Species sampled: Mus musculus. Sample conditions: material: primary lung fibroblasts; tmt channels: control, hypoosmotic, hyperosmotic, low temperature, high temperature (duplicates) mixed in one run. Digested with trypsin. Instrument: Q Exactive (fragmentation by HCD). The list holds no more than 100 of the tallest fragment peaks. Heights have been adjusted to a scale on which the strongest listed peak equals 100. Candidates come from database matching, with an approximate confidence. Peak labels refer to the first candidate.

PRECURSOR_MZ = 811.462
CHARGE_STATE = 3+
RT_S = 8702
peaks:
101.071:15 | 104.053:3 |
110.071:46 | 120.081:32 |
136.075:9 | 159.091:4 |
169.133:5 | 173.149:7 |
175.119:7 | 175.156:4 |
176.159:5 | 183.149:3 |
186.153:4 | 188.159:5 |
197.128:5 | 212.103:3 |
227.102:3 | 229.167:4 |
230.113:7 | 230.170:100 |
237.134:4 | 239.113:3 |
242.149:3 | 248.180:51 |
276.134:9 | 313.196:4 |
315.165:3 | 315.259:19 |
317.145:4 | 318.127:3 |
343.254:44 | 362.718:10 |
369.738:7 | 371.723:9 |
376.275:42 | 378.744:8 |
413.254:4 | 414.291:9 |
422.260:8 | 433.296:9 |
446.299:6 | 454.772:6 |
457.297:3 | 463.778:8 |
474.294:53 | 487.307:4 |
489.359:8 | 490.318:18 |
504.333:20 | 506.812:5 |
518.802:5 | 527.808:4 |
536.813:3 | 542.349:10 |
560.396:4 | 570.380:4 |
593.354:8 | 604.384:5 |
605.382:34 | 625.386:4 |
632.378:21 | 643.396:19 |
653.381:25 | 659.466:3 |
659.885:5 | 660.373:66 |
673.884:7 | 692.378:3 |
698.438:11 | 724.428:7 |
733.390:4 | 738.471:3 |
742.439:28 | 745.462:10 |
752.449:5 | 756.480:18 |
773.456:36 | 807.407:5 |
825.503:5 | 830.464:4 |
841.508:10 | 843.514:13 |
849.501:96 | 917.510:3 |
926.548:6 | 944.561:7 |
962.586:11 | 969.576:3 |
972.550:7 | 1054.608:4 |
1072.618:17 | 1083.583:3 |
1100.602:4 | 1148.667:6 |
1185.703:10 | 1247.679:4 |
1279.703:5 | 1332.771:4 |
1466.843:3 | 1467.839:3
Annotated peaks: 101.071 imm(Q) | 104.053 imm(M) | 110.071 imm(H) | 120.081 imm(F) | 230.170 tag ion | 315.259 a1+ | 317.145 internal STQ | 343.254 b1+ | 362.718 y4-H2O++ | 371.723 y4++ | 376.275 y1+ | 414.291 b2+ | 487.307 y2-NH3+ | 504.333 y2+ | 542.349 b3+ | 605.382 y3+ | 625.386 b4-H2O+ | 643.396 b4+ | 724.428 y4-H2O+ | 738.471 b5-H2O+ | 742.439 y4+ | 756.480 b5+ | 825.503 b6-H2O+ | 841.508 y5+ | 843.514 b6+ | 926.548 b7-H2O+ | 944.561 b7+ | 972.550 y6+ | 1054.608 b8-H2O+ | 1072.618 b8+ | 1083.583 y7-NH3+ | 1100.602 y7+ | 1185.703 b9+ | 1247.679 y8+ | 1332.771 b10+
Proposed sequence: [TMT6plex]-LAQTLSTQLFQMVHTQK[TMT6plex] (99%)
Elemental formula: C103[13C]8H184N26[15N]2O30S
Monoisotopic mass: 2431.3663 Da
Bond coverage: 16 of 16
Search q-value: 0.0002
Neutral mass: 2431.364 Da
Order not fixed by the main ion series: none
Looks chimeric with: [TMT6plex]-LMWIPVYGGK[TMT6plex], 2+, precursor 811.48. Ions: 433.296 y2+ | 474.294 b2+ | 490.318 y3+ | 653.381 y4+ | 660.373 b3+ | 752.449 y5+ | 773.456 b4+ | 849.501 y6+ | 962.586 y7+ | 969.576 b6+ | 1148.667 y8+ | 1279.703 y9+